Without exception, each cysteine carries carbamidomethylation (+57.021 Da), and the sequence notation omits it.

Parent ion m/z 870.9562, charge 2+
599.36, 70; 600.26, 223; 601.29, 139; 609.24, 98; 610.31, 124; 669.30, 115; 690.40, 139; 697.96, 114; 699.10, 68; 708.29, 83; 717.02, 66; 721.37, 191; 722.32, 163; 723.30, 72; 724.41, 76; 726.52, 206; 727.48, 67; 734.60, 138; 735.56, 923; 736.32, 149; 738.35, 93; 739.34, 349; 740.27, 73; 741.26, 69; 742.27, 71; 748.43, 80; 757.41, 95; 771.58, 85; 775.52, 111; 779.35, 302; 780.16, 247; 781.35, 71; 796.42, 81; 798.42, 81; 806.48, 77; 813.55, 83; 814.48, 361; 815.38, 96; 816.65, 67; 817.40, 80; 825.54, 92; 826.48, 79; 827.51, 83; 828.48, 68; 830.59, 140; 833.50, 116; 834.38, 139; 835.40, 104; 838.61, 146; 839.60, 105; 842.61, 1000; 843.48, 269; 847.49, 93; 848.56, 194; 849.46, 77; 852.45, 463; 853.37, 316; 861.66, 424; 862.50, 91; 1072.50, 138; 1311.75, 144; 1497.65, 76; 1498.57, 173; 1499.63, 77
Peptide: none found
Neutral mass: 1739.898 Da

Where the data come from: Sample conditions: run type: standard; material: synthetic tryptic peptide pool. Instrument: Orbitrap Fusion ETD (fragmentation by CID). MS2 resolution: low (0.5 m/z tolerance). No biological sample was used; the peptides were synthesised.